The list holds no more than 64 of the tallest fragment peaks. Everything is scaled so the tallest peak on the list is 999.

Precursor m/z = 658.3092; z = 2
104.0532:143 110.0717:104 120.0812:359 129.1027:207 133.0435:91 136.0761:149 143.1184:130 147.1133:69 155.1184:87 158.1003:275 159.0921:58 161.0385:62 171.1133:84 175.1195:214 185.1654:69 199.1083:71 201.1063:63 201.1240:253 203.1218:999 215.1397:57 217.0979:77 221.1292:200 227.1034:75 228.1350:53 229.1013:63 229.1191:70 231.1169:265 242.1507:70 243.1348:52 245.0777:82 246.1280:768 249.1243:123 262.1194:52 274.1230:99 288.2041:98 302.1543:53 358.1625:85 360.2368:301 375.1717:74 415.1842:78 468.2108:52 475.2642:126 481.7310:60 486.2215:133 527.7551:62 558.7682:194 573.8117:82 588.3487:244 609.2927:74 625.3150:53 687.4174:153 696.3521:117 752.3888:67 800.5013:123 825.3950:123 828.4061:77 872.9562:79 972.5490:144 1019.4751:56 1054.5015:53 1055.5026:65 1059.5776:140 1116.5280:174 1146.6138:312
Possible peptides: {"FNPEFWNYAK": 0.90}
Monoisotopic mass: 1314.6033 Da
Precursor mass error: +0.4 ppm
Backbone bonds with an ion: 3 of 9
Order taken from the database: F1-N2, P3-E4, F5-A9
Explained peaks: 147.1133 [y1], 828.4061 [y6], 1054.5015 [y8], 527.7551 [y8^2+], 262.1194 [b2], 129.1027 [y1-H2O], 201.1240 [y2-NH3], 120.0812 [imm(F)], 136.0761 [imm(Y)], 159.0921 [imm(W)], 1055.5026 [y8 M+1]

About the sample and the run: Sample conditions: organism: mouse cecal microbiota; treatment: 100% U-13C glucose labelling; medium: deoxygenated M9 medium with 0.3 g/L sodium thioglycolate; setting: anaerobic incubation. The sample was digested using trypsin. Instrument used: Orbitrap Fusion Lumos. Fragmentation used: HCD.